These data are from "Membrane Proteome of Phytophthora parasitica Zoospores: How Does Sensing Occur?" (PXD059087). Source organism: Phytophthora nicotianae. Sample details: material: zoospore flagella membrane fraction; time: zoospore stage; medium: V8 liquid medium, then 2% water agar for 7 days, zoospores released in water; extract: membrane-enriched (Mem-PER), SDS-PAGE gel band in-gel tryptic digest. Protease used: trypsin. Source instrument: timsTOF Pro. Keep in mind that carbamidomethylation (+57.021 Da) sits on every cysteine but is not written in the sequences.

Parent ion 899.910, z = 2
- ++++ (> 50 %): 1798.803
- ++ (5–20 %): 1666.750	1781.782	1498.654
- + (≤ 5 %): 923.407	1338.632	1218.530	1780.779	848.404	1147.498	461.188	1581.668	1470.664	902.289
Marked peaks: 461.188 (y4) | 923.407 (y8) | 1147.498 (y10) | 1218.530 (y11) | 1338.632 (b12) | 1470.664 (a13) | 1498.654 (b13) | 1666.750 (b15) | 1798.803 (precursor)
Best hit: AFQYAASHPHEVCPAN
Confidence in the match: high, 90%
Modifications: only the fixed ones | Molecular formula: C79H111N23O24S | Explained intensity: 92% | Cleavages seen: 6 of 15 | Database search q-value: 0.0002 | Protein: thioredoxin-dependent peroxiredoxin (L914_05607, W2NQV9) | Taxon: Phytophthora nicotianae | Neutral mass: 1797.805 Da | Residues whose order the peaks leave open: A1-A5, S7-H8, P9-V12, P14-A15